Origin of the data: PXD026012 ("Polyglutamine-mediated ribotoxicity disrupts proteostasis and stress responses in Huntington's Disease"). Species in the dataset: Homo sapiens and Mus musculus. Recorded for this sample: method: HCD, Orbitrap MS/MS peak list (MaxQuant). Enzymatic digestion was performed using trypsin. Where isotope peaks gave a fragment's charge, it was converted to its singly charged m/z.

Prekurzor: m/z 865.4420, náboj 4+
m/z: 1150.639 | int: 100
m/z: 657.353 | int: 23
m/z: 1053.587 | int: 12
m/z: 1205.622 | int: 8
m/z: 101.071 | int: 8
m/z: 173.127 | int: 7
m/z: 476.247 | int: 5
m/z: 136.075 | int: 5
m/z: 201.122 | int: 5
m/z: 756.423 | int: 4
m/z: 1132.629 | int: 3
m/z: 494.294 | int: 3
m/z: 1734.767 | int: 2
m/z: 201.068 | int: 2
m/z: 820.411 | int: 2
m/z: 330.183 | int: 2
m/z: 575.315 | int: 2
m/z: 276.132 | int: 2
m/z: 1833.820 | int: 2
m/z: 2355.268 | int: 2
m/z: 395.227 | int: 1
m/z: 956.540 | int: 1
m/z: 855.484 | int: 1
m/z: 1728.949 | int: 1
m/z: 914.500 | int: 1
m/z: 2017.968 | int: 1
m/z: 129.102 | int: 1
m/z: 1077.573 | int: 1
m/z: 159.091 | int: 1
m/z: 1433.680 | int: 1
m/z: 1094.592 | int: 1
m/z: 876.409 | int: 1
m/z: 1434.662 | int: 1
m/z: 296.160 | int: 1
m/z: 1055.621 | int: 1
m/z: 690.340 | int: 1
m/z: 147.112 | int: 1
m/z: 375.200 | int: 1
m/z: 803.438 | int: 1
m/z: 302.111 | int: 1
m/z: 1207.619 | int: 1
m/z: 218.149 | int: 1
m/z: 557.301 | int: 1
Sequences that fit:
  SIQFVDWC(+57.02)PTGFK(+68.03)VGINYQPPTVVPGGDLAK 0.30
Annotated peaks: 147.112 y1 +K, 218.149 y2 +A, 657.353 y7, 756.423 y8 +V, 855.484 y9 +V, 956.540 y10 +T, 1053.587 y11 +P, 1150.639 y12 +P, 201.122 b2 +SI, 476.247 b4 +QF, 575.315 b5 +V, 690.340 b6 +D, 2017.968 b17, 129.102 y1-H2O, 1132.629 y12-H2O, 557.301 b5-H2O, 173.127 a2, 276.132 int QF, 296.160 int PPT, 302.111 int DW, 375.200 int QFV, 395.227 int PPTV, 494.294 int PPTVV, 101.071 Q immonium, 136.075 Y immonium, 159.091 W immonium